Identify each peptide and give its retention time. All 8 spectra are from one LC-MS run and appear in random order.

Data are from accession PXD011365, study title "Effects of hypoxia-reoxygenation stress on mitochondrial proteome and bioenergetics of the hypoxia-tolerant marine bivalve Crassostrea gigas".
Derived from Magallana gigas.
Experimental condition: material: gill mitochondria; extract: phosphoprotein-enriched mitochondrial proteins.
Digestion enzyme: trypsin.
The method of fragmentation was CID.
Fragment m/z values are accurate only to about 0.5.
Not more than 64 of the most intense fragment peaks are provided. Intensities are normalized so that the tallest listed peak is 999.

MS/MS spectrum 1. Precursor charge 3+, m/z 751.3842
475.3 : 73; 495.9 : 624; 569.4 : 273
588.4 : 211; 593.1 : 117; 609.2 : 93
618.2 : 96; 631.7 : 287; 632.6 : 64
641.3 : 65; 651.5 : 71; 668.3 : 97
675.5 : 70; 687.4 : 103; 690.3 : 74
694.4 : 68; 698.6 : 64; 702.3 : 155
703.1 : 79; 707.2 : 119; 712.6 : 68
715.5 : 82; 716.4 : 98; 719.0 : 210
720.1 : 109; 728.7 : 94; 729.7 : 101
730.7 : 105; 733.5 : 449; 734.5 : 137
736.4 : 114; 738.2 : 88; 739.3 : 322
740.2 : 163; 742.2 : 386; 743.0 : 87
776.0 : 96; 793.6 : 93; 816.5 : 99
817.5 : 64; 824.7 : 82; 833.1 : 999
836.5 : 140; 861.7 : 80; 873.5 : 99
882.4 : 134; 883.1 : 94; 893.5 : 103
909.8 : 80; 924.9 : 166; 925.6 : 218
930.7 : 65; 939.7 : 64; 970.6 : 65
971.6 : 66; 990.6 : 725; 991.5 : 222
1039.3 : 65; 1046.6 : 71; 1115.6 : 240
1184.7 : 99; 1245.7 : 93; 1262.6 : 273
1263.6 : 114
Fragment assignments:
668.3: y(6)
739.3: y(7)
893.5: y(9)
990.6: y(10)
495.9: y(10)++
569.4: y(11)++
690.3: y(14)++
719.0: y(15)++
776.0: y(16)++
833.1: y(17)++
882.4: y(18)++
588.4: b(5)
702.3: b(6)
816.5: b(7)
1115.6: b(11)
1262.6: b(12)
836.5: y(8) or b(17)++
873.5: b(8) or y(18)-H2O++
740.2: y(7) iso1
817.5: b(7) iso1
991.5: y(10) iso1
1263.6: b(12) iso1
Proposed peptide: IDFLVNNGGGQFPGPASSFSLK
Reliability: almost certain
Elution time: 146.0 minutes

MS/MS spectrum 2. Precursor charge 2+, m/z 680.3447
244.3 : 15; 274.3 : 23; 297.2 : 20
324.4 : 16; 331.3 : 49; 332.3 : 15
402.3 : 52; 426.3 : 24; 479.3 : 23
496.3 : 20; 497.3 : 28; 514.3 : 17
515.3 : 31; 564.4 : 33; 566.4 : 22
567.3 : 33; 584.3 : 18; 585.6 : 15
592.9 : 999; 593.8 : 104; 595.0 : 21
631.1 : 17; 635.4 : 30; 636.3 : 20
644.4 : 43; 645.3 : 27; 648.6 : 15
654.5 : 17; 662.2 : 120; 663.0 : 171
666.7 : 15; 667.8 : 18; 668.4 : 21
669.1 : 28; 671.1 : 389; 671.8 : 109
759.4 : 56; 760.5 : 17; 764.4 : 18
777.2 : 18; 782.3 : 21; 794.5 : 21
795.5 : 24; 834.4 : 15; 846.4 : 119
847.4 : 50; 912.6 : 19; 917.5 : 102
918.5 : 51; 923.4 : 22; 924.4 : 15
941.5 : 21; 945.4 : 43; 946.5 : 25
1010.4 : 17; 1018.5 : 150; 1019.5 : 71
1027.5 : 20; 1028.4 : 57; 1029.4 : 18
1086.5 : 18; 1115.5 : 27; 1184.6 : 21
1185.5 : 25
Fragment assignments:
402.3: y(3)
515.3: y(4)
644.4: y(5)
759.4: y(6)
846.4: y(7)
917.5: y(8)
1018.5: y(9)
566.4: y(10)++
514.3: b(6)
1086.5: b(11)
1185.5: b(12)
426.3: b(5)-NH3
496.3: b(6)-H2O
941.5: b(10)-NH3
671.1: precursor-H2O++
760.5: y(6) iso1
847.4: y(7) iso1
918.5: y(8) iso1
1019.5: y(9) iso1
Proposed peptide: GNGLTASDELQVR
Reliability: almost certain
Elution time: 60.6 minutes

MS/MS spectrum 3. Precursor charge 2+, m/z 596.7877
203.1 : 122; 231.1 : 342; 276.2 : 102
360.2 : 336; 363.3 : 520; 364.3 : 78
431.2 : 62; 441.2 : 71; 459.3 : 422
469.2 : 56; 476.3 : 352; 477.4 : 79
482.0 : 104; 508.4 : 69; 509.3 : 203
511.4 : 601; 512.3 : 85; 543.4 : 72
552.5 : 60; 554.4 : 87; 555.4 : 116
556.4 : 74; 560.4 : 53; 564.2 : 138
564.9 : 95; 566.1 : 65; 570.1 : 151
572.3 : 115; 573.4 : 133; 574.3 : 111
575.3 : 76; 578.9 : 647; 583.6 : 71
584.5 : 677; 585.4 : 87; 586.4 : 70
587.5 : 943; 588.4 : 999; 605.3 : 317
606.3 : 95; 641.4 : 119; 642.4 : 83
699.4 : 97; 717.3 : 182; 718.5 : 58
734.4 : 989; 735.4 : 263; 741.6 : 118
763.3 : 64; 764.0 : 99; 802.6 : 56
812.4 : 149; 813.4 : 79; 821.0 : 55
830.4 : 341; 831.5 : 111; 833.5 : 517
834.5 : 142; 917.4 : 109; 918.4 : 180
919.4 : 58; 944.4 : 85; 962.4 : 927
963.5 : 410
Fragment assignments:
276.2: y(2)
363.3: y(3)
476.3: y(4)
605.3: y(5)
734.4: y(6)
833.5: y(7)
962.4: y(8)
482.0: y(8)++
231.1: b(2)
360.2: b(3)
459.3: b(4)
717.3: b(6)
830.4: b(7)
917.4: b(8)
944.4: y(8)-H2O
441.2: b(4)-H2O
699.4: b(6)-H2O
812.4: b(7)-H2O
203.1: a(2)
431.2: a(4)
587.5: precursor-H2O++
364.3: y(3) iso1
477.4: y(4) iso1
606.3: y(5) iso1
718.5: b(6) iso1
735.4: y(6) iso1
813.4: b(7)-H2O iso1
831.5: b(7) iso1
834.5: y(7) iso1
963.5: y(8) iso1
Proposed peptide: TEEVEELSTR
Reliability: almost certain
Elution time: 45.0 minutes

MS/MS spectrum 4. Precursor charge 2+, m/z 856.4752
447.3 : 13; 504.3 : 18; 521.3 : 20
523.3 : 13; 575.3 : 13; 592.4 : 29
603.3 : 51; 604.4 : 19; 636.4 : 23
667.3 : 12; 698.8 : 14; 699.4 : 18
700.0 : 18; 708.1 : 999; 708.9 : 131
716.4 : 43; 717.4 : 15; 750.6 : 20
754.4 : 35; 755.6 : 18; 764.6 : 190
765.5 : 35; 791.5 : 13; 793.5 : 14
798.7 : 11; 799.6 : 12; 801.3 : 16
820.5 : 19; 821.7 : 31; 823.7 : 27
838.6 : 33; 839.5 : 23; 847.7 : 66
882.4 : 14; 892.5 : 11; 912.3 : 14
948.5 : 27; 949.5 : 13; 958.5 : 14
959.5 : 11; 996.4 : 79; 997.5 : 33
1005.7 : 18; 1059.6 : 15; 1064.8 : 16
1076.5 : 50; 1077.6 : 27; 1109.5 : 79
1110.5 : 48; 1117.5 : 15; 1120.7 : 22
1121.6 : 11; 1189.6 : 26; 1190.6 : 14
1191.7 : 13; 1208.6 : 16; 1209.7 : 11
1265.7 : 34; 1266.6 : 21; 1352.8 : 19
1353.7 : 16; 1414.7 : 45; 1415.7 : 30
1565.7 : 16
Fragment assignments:
521.3: y(4)
592.4: y(5)
948.5: y(8)
1076.5: y(9)
1189.6: y(10)
1414.7: y(12)
708.1: y(12)++
764.6: y(13)++
636.4: b(6)
1120.7: b(10)
847.7: precursor-H2O++
949.5: y(8) iso1
1077.6: y(9) iso1
1121.6: b(10) iso1
1190.6: y(10) iso1
1415.7: y(12) iso1
Proposed peptide: LALPQIQQIDATLC(cam)K
Reliability: almost certain
Elution time: 118.3 minutes

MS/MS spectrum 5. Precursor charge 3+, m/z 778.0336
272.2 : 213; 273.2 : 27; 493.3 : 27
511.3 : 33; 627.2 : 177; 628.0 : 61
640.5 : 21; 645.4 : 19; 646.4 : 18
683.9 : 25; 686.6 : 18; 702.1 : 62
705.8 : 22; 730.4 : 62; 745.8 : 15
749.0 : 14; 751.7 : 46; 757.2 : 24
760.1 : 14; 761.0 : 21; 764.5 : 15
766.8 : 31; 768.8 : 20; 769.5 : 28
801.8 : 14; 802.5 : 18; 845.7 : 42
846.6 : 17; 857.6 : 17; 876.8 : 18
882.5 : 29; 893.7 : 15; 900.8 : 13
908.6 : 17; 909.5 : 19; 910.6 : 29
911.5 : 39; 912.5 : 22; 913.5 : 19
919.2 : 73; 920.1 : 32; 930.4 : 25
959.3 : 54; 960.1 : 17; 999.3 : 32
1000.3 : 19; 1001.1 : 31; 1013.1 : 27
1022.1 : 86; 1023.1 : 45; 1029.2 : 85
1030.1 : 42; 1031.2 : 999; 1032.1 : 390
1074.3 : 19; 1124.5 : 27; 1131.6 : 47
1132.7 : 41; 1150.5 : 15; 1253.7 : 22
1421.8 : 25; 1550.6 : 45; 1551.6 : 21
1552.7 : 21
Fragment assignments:
272.2: y(2)
911.5: y(8)
751.7: y(14)++
845.7: y(16)++
919.2: y(17)++
1029.2: y(19)++
930.4: b(9)
1150.5: b(11)
1421.8: b(14)
1550.6: b(15)
1031.2: b(20)++
766.8: b(15)-H2O++
1022.1: b(20)-H2O++
1551.6: b(15) iso1
Proposed peptide: SGMGYM(ox)STVGYTGIEPGIKDPR
Reliability: highly likely
Elution time: 80.2 minutes

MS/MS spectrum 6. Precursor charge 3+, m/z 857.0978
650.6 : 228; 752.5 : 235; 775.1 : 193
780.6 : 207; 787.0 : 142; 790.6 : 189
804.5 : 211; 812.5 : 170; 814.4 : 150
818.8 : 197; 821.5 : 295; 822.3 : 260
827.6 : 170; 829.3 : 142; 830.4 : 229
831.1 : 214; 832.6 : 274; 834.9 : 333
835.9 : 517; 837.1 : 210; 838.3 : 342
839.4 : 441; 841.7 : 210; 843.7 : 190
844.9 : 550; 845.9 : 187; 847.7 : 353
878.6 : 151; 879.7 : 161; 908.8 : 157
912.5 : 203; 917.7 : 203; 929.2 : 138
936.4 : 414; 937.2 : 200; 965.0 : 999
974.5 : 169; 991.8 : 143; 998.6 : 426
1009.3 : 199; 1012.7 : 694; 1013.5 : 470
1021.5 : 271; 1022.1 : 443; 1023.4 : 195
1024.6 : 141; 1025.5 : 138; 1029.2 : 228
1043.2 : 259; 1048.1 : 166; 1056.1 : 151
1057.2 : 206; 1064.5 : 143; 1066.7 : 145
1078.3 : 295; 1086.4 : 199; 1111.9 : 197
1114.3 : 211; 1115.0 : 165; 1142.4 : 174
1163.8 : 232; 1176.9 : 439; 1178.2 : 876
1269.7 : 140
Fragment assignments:
780.6: y(7)
775.1: y(14)++
936.4: y(16)++
965.0: y(17)++
1078.3: y(19)++
1178.2: y(21)++
838.3: b(15)++
1057.2: b(19)++
1114.3: b(20)++
1021.5: b(9) or y(18)++
Proposed peptide: TIAEIIGYC(cam)NHMAAEDPLLNPVK
Reliability: almost certain
Elution time: 153.0 minutes

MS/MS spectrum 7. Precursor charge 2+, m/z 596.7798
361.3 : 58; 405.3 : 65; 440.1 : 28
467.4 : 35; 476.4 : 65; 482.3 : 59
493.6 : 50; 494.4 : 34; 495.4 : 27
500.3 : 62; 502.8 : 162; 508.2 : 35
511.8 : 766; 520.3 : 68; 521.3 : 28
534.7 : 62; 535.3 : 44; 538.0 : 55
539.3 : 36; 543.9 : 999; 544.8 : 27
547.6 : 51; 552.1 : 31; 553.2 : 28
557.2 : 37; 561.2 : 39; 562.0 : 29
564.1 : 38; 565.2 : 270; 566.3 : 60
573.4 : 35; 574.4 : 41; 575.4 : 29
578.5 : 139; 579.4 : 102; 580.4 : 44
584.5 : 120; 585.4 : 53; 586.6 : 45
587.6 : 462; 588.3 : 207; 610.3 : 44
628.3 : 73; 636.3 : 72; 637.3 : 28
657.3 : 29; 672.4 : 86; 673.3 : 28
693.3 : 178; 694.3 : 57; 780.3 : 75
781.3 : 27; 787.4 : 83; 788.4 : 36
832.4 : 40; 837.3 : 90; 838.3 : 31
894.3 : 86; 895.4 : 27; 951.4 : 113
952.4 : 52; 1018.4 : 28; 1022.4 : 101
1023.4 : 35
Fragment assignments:
361.3: y(2)
508.2: y(3)
565.2: y(4)
636.3: y(5)
693.3: y(6)
780.3: y(7)
837.3: y(8)
894.3: y(9)
951.4: y(10)
1022.4: y(11)
511.8: y(11)++
500.3: b(7)
557.2: b(8)
628.3: b(9)
832.4: b(11)
1018.4: b(12)
502.8: y(11)-H2O++
482.3: b(7)-H2O
539.3: b(8)-H2O
610.3: b(9)-H2O
657.3: a(10)
587.6: precursor-H2O++
566.3: y(4) iso1
637.3: y(5) iso1
694.3: y(6) iso1
781.3: y(7) iso1
838.3: y(8) iso1
895.4: y(9) iso1
952.4: y(10) iso1
1023.4: y(11) iso1
Proposed peptide: AVAGGGSGAGM(ox)WR
Reliability: almost certain
Elution time: 30.5 minutes

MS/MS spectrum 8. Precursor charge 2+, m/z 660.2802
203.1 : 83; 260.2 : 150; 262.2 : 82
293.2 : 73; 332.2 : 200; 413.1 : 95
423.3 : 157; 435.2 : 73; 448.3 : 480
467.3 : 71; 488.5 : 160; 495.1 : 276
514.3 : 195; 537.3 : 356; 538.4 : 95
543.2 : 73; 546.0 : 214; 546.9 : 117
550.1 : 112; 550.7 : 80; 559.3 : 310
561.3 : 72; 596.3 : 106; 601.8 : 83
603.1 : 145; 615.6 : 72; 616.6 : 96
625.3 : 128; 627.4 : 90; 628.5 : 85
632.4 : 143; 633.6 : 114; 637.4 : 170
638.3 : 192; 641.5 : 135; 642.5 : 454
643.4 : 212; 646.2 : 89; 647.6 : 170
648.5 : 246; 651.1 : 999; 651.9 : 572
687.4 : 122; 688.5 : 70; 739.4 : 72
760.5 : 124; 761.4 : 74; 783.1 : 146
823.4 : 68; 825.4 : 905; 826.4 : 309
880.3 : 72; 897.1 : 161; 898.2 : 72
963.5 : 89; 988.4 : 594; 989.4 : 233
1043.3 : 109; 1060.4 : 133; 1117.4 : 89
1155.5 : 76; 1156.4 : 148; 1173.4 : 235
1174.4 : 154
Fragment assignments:
260.2: y(2)
423.3: y(3)
537.3: y(4)
825.4: y(6)
988.4: y(7)
1117.4: y(8)
559.3: y(8)++
203.1: b(2)
332.2: b(3)
495.1: b(4)
783.1: b(6)
1060.4: b(8)
1173.4: b(9)
880.3: b(7)-NH3
1043.3: b(8)-NH3
1155.5: b(9)-H2O
1156.4: b(9)-NH3
467.3: a(4)
651.1: precursor-H2O++
538.4: y(4) iso1
826.4: y(6) iso1
989.4: y(7) iso1
1174.4: b(9) iso1
Proposed peptide: SDEYC(cam)QNYIK
Reliability: almost certain
Elution time: 51.5 minutes